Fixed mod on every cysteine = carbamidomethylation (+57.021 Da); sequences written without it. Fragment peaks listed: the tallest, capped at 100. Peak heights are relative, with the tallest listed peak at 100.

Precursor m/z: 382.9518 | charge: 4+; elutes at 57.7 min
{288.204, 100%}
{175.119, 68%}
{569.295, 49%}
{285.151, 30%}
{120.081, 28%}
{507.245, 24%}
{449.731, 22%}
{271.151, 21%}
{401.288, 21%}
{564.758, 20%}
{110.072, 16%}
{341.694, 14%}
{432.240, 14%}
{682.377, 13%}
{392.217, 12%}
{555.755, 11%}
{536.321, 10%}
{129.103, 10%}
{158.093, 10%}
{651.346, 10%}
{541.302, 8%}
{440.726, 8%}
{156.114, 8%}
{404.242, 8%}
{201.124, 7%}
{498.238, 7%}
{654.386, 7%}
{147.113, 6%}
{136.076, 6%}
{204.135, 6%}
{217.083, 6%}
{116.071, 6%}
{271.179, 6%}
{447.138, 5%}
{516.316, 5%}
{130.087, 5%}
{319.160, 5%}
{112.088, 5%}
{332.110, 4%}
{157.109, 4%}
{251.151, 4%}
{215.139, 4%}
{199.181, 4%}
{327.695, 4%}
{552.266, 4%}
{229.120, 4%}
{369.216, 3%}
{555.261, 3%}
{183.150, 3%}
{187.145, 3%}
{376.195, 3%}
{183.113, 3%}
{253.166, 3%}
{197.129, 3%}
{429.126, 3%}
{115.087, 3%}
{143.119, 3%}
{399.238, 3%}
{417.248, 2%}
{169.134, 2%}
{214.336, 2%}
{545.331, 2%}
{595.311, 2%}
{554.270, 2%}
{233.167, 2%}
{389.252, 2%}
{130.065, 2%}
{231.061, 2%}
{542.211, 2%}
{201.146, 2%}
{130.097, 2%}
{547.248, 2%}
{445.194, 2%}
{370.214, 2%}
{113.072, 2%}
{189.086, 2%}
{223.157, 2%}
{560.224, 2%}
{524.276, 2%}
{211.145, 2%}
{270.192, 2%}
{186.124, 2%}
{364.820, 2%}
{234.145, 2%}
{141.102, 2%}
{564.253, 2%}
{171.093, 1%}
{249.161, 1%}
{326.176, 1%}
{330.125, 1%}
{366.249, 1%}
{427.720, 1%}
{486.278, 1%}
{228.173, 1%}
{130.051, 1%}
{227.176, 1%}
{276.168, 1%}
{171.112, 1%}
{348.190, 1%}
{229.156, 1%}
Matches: {"RQFHLTDDDLLR": "99%"}
PTMs: none
Precursor mass error: -0.8 ppm
Backbone bonds with an ion: 9 of 11
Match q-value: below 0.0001
Source protein: 1,4-alpha-glucan-branching enzyme (GBE1, Q04446)
Protein positions: 565-576
What each peak is: y(1) at 175.12 | y(2) at 288.20 | y(3) at 401.29 | y(3)(2+) at 201.15 | y(4) at 516.32 | b(3) at 432.24 | b(4) at 569.30 | b(4)(2+) at 285.15 | b(5) at 682.38 | b(5)(2+) at 341.69 | b(6)(2+) at 392.22 | b(7)(2+) at 449.73 | b(8)(2+) at 507.25 | b(9)(2+) at 564.76 | y(1)-H2O at 157.11 | y(1)-NH3 at 158.09 | y(2)-H2O at 270.19 | y(2)-NH3 at 271.18 | b(4)-NH3 at 552.27 | b(7)-H2O(2+) at 440.73 | b(8)-H2O(2+) at 498.24 | b(9)-H2O(2+) at 555.76 | a(3) at 404.24 | a(4) at 541.30 | a(5) at 654.39 | internal-LT-CO at 187.15 | internal-TD-CO at 189.09 | internal-LT-H2O at 197.13 | internal-LL-CO at 199.18 | internal-DL-CO at 201.12 | internal-LT at 215.14 | internal-TD at 217.08 | internal-HL-CO at 223.16 | internal-LL at 227.18 | internal-DL at 229.12 | internal-DD at 231.06 | internal-HL at 251.15 | internal-TDD at 332.11 | internal-LTDD at 445.19 | internal-TDDD at 447.14 | Imm-H at 110.07 | Imm-R-NH3 at 112.09 | Imm-F at 120.08

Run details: The sample was obtained from Homo sapiens. The sample: time: 7 h; method: label-free. Digestion of the proteins employed trypsin. Precursor fragmentation: HCD.